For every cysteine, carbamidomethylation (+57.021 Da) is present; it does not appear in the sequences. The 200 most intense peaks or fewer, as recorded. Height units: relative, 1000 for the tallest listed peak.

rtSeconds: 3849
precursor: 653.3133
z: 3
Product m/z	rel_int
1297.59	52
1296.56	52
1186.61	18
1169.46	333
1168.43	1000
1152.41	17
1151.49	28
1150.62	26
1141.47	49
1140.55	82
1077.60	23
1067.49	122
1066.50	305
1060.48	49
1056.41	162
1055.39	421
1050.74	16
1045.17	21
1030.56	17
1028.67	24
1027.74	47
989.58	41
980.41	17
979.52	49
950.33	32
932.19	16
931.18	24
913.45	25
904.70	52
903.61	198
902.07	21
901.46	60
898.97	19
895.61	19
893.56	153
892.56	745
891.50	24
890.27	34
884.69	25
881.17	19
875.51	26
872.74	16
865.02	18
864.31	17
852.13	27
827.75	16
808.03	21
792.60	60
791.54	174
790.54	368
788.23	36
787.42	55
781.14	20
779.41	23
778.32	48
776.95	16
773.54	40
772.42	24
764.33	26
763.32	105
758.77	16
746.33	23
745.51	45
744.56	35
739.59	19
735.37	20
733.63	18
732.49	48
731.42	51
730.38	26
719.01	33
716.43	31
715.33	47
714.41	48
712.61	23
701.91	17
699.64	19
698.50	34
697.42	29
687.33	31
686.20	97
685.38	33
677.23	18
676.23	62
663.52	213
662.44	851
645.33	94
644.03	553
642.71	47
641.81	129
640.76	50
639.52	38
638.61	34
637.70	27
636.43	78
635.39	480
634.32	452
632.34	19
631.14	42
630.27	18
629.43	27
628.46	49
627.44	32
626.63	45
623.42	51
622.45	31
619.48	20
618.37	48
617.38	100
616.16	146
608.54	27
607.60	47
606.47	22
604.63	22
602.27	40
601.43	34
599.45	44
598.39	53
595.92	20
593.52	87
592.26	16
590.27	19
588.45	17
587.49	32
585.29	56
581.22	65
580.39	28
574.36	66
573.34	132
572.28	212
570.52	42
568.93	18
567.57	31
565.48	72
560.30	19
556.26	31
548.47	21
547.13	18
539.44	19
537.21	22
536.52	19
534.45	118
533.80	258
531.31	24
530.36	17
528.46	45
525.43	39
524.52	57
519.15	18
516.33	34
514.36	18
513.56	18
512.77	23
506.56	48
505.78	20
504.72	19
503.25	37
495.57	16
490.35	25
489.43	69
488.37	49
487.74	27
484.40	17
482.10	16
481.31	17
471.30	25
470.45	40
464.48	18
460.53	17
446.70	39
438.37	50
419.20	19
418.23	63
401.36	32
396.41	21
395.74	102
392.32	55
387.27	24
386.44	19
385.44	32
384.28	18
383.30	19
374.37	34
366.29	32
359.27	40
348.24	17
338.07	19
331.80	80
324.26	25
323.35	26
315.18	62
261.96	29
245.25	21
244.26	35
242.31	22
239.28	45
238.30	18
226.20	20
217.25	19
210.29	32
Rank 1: RVEMCSEYLKPFNER (prob. 0.99)
Modified residues: only the fixed ones
Formula: C84H132N24O26S2
Mass error: -0.3 ppm
Intensity explained: 44%
Backbone bonds with an ion: 8 of 14
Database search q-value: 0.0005
Protein: Probable NADPH:adrenodoxin oxidoreductase, mitochondrial (ARH1, P48360)
Species: Saccharomyces cerevisiae
Peak annotations: 331.80 -> y5^2, 395.74 -> y6^2, 418.23 -> y3, 419.20 -> y3 isotope, 516.33 -> b4, 533.80 -> y8^2, 641.81 -> y10^2, 645.33 -> y5-NH3, 662.44 -> y5, 663.52 -> y5 isotope, 763.32 -> b6, 764.33 -> b6 isotope, 790.54 -> y6, 791.54 -> y6 isotope, 892.56 -> b14^2 or b7, 903.61 -> y7, 904.70 -> y7 isotope, 1055.39 -> b8, 1056.41 -> b8 isotope, 1066.50 -> y8, 1067.49 -> y8 isotope, 1168.43 -> b9, 1169.46 -> b9 isotope, 1296.56 -> b10, 1297.59 -> b10 isotope

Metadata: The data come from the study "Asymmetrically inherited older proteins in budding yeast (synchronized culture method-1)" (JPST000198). The sample was prepared from Saccharomyces cerevisiae. Protein cleavage by trypsin. Instrument for these spectra: LTQ Orbitrap. Fragments were measured at unit resolution, so match them within 0.5 m/z.